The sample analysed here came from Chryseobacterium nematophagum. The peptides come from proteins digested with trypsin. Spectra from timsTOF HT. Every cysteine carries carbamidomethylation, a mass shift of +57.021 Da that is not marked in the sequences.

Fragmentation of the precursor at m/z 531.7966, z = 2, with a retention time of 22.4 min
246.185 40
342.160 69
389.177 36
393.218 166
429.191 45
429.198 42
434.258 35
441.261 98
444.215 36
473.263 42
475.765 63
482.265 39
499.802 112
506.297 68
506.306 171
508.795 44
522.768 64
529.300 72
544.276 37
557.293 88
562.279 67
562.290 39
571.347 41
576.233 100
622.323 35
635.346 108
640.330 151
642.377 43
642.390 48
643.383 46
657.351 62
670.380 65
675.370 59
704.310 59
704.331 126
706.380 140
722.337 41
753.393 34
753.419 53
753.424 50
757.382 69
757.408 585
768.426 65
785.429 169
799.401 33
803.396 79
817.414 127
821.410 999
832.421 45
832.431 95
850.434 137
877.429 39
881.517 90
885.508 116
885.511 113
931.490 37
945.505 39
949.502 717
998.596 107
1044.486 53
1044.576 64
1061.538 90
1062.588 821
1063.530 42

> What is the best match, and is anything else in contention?
IKDAEIM(ox)KV
Est. probability: 0.99

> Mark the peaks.
246.185 → y2
393.218 → y3
506.297 → y4
635.346 → y5
706.380 → y6
821.410 → y7
949.502 → y8
557.293 → b5
670.380 → b6
817.414 → b7
945.505 → b8
473.263 → b8²⁺
571.347 → y5-CH4SO
757.408 → y7-CH4SO
803.396 → y7-H2O
885.508 → y8-CH4SO
931.490 → y8-H2O
753.419 → b7-CH4SO
799.401 → b7-H2O
881.517 → b8-CH4SO
529.300 → a5
499.802 → precursor-CH4SO²⁺
1062.588 → precursor
429.198 → int(DAEI)

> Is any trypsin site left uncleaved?
2 missed: after K2 and K8.